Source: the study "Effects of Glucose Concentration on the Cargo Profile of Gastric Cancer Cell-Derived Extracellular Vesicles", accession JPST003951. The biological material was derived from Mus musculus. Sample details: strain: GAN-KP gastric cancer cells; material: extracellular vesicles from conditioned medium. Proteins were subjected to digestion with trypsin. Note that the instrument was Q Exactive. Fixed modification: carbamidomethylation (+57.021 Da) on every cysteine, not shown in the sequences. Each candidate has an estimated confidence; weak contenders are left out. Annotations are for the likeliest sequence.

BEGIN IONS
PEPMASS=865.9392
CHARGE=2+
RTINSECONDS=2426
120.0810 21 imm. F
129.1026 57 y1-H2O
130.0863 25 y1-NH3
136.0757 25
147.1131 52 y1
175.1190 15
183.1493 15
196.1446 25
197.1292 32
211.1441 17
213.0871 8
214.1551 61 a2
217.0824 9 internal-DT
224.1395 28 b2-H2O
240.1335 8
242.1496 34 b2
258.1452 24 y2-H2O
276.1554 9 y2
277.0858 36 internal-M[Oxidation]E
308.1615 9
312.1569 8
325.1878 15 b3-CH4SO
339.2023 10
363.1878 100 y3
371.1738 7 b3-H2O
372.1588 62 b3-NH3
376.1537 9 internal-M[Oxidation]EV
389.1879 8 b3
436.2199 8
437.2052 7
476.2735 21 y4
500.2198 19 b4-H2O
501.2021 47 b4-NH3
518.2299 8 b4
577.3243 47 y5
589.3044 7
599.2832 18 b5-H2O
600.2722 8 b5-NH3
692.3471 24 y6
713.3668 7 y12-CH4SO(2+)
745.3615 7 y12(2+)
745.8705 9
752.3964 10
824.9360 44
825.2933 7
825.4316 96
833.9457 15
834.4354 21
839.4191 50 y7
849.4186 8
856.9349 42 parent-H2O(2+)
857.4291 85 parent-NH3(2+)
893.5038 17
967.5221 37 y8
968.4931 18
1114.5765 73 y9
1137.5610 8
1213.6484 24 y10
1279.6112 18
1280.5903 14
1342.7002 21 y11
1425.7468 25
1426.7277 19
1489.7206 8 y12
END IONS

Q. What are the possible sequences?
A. QLM[Oxidation]EVFKFDTISEK
Confidence: very high

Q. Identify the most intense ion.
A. The m/z 363.1878 peak is y3, meaning the last 3 residues (SEK), charge 1+.

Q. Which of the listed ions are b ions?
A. b2, b3 and b4.